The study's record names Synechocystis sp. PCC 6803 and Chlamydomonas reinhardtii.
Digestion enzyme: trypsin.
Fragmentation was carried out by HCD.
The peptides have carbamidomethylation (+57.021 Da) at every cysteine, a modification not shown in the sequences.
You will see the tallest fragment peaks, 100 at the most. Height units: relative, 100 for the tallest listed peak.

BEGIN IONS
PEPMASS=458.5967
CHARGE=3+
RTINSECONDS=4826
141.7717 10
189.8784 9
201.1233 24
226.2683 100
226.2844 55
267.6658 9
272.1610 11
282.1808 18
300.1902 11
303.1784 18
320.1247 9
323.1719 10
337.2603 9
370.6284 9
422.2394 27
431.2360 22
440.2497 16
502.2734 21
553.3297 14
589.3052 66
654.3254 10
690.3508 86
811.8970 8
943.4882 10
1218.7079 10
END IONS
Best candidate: LSVLSAITSAQQR
Probability: 99%
Formula: C58H104N18O20 | Precursor error: +0.6 ppm | Source protein: Eukaryotic release factor 1 (CHLRE_13g587050v5, Q8VZZ5) | Protein's organism: Chlamydomonas reinhardtii | Precursor neutral mass: 1372.768 Da
Assignments: {"b2": 201.1233, "int. LSA": 272.1610, "b3-H2O": 282.1808, "b3": 300.1902, "y2": 303.1784, "y3": 431.2360, "y4": 502.2734, "b6-H2O": 553.3297, "y5": 589.3052, "y6": 690.3508, "y9-H2O": 943.4882}